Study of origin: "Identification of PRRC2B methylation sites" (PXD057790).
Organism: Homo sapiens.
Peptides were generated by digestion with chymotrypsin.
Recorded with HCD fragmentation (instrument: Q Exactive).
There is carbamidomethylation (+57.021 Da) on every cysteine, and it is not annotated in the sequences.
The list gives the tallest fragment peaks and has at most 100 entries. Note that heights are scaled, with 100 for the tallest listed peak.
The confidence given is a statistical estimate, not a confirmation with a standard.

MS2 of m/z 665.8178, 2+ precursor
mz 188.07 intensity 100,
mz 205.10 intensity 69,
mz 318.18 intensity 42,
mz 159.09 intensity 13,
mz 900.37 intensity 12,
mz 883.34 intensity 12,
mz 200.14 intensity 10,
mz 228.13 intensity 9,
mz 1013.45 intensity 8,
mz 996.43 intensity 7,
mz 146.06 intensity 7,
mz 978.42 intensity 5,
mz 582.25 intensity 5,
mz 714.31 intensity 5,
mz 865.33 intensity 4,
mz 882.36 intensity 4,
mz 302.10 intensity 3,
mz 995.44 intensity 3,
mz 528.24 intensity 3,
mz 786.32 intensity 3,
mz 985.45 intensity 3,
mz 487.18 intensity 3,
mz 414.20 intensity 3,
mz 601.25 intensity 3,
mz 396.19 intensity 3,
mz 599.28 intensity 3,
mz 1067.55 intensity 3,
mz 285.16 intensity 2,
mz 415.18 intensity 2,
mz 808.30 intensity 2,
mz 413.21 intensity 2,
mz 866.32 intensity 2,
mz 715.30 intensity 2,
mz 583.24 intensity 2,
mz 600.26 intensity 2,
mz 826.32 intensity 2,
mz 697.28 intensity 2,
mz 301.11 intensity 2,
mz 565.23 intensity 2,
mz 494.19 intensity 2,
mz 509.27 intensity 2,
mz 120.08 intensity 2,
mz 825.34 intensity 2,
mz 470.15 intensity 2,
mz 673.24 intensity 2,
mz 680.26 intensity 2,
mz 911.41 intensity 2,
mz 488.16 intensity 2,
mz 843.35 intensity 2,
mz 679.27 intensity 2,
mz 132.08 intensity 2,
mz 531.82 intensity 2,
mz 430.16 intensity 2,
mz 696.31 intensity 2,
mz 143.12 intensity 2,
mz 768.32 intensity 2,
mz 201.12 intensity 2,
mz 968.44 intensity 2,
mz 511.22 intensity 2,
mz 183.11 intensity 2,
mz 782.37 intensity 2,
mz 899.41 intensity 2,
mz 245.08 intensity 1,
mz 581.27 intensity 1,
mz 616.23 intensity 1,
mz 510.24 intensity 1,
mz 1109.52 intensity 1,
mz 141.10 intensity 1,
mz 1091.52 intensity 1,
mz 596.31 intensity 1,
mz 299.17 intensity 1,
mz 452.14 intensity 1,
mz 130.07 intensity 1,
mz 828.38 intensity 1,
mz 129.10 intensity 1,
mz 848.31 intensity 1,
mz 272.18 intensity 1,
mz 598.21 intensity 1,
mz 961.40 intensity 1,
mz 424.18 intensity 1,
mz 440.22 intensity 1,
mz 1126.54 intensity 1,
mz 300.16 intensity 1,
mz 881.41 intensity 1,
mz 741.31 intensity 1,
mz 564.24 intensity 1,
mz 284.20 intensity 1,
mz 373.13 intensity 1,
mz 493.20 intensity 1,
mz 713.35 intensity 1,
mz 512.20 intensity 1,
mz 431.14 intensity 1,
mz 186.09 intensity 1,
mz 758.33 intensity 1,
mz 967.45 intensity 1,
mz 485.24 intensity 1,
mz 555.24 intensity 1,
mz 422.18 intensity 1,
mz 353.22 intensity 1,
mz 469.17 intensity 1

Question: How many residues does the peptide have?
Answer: It has 12 residues.

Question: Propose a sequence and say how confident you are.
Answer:
* NLGQDADEGILW, 99%

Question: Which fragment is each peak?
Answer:
| m/z | ion |
|---|---|
| 205.10 | y1 |
| 318.18 | y2 |
| 228.13 | b2 |
| 285.16 | b3 |
| 413.21 | b4 |
| 528.24 | b5 |
| 599.28 | b6 |
| 714.31 | b7 |
| 843.35 | b8 |
| 900.37 | b9 |
| 1013.45 | b10 |
| 1126.54 | b11 |
| 396.19 | b4-NH3 |
| 511.22 | b5-NH3 |
| 582.25 | b6-NH3 |
| 697.28 | b7-NH3 |
| 825.34 | b8-H2O |
| 826.32 | b8-NH3 |
| 882.36 | b9-H2O |
| 883.34 | b9-NH3 |
| 995.44 | b10-H2O |
| 996.43 | b10-NH3 |
| 1109.52 | b11-NH3 |
| 200.14 | a2 |
| 985.45 | a10 |
| 186.09 | int GQ |
| 245.08 | int DE |
| 284.20 | int GIL |
| 299.17 | int LGQ |
| 300.16 | int EGI |
| 301.11 | int GQD |
| 302.10 | int DAD |
| 373.13 | int ADEG |
| 414.20 | int LGQD |
| 415.18 | int DEGI |
| 430.16 | int QDAD |
| 159.09 | imm W |

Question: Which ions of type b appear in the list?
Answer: b2, b3, b4, b5, b6, b7, b8, b9, b10 and b11.

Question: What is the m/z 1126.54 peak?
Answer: The ion b11 accounts for m/z 1126.54: the first 11 residues (NLGQDADEGIL), charge 1+.